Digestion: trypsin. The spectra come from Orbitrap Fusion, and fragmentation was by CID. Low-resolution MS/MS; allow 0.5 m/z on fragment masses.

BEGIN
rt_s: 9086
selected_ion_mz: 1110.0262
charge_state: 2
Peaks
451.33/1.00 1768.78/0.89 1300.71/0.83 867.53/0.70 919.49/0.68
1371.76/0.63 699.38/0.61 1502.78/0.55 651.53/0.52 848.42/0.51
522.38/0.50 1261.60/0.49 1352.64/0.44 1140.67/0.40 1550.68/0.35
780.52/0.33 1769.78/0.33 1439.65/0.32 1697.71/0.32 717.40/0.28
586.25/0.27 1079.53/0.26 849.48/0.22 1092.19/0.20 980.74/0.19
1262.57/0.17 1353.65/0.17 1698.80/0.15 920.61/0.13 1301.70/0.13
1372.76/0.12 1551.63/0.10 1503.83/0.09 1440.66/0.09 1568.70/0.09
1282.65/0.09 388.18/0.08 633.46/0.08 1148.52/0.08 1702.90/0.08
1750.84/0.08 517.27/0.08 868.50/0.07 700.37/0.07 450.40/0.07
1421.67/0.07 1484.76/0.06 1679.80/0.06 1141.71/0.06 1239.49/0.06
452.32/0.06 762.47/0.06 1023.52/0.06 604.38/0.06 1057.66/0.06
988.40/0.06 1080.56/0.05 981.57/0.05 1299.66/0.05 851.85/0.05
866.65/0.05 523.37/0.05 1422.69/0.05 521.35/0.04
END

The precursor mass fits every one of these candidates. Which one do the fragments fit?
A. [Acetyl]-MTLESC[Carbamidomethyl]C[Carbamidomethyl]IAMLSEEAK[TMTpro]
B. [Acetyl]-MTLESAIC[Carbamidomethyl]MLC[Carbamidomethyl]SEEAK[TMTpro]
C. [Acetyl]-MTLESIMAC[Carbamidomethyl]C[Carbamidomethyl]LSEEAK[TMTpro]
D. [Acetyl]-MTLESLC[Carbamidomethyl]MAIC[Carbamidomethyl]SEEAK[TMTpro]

Candidate C, [Acetyl]-MTLESIMAC[Carbamidomethyl]C[Carbamidomethyl]LSEEAK[TMTpro]. Matches among the b and y ions: 18 for A, 18 for B, 26 for C and 20 for D.

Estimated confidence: 0.99
Fragment ions:
* 451.33 = y1
* 522.38 = y2
* 651.53 = y3
* 780.52 = y4
* 867.53 = y5
* 980.74 = y6
* 1140.67 = y7
* 1300.71 = y8
* 1371.76 = y9
* 1502.78 = y10
* 1702.90 = y12
* 1023.52 = y15 2+
* 388.18 = b3
* 517.27 = b4
* 604.38 = b5
* 717.40 = b6
* 848.42 = b7
* 919.49 = b8
* 1079.53 = b9
* 1239.49 = b10
* 1352.64 = b11
* 1439.65 = b12
* 1568.70 = b13
* 1697.71 = b14
* 1768.78 = b15
* 633.46 = y3-H2O
* 762.47 = y4-H2O
* 1282.65 = y8-H2O
* 1484.76 = y10-H2O
* 586.25 = b5-H2O
* 699.38 = b6-H2O
* 1421.67 = b12-H2O
* 1550.68 = b13-H2O
* 1679.80 = b14-H2O
* 1750.84 = b15-H2O
* 452.32 = y1 isotope
* 523.37 = y2 isotope
* 868.50 = y5 isotope
* 920.61 = b8 isotope
* 981.57 = y6 isotope
* 1080.56 = b9 isotope
* 1141.71 = y7 isotope
* 1301.70 = y8 isotope
* 1353.65 = b11 isotope
* 1372.76 = y9 isotope
* 1422.69 = b12-H2O isotope
* 1440.66 = b12 isotope
* 1503.83 = y10 isotope
* 1551.63 = b13-H2O isotope
* 1698.80 = b14 isotope
* 1769.78 = b15 isotope